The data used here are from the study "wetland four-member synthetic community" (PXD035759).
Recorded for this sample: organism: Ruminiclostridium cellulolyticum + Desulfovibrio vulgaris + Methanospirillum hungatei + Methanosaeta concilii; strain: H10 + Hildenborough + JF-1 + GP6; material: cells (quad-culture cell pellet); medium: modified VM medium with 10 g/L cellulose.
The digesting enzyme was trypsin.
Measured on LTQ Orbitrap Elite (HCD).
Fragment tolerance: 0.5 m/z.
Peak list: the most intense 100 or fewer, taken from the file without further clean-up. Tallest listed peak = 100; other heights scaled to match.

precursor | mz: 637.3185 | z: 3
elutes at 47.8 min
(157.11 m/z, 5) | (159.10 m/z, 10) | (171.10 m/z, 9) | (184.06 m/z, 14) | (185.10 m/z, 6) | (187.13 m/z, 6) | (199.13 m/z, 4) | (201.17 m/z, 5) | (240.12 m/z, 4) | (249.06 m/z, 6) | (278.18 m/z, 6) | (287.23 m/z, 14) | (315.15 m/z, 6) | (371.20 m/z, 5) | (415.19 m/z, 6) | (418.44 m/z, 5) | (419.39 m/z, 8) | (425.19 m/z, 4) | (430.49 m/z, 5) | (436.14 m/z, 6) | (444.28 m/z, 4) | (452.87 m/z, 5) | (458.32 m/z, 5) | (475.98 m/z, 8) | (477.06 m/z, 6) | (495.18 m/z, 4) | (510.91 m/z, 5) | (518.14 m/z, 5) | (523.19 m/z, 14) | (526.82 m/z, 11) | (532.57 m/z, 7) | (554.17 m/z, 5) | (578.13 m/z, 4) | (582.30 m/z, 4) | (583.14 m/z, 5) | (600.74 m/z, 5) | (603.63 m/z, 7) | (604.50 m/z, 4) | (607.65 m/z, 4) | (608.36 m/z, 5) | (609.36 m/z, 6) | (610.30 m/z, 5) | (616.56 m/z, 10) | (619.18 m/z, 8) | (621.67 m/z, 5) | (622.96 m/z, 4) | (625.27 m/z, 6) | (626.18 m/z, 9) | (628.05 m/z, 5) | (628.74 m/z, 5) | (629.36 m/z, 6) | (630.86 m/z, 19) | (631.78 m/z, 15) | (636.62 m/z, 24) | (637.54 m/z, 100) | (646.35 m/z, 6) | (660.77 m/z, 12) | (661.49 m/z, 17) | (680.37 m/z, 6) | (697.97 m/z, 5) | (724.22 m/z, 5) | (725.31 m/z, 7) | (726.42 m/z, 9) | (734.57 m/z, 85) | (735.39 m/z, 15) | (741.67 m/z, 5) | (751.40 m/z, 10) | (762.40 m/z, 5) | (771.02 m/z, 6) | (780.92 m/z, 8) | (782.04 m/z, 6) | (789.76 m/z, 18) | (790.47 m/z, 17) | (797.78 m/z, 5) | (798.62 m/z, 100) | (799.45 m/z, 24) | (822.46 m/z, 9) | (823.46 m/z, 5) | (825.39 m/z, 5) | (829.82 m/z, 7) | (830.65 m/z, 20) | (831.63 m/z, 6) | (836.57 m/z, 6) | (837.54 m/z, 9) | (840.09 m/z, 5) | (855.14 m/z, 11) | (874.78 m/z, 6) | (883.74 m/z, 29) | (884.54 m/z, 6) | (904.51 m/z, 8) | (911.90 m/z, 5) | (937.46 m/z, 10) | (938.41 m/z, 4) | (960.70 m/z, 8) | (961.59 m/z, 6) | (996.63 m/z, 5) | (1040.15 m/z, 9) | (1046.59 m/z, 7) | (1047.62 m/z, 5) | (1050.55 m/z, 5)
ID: GSGLQFNRIDADISASMK
ID confidence: very high
Molecular formula: C80H132N24O28S
Monoisotopic mass: 1908.9364 Da
Precursor mass error: -1.4 ppm
Share of listed intensity explained: 32%
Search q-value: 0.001
Protein match: Heat shock protein Hsp90 (Ccel_0492, B8I6I2)
Observed mass: 1908.934 Da
Peak labels:
- 798.62: y14++
- 734.57: y13++
- 883.74: y16++
- 287.23: a4
- 523.19: y5
- 184.06: b3-H2O
- 660.77: y12++
- 855.14: y15++
- 937.46: y9
- 751.40: y7
- 822.46: y8
- 315.15: b4
- 278.18: y2
- 1050.55: y10
- 823.46: y8 isotope
- 938.41: y9 isotope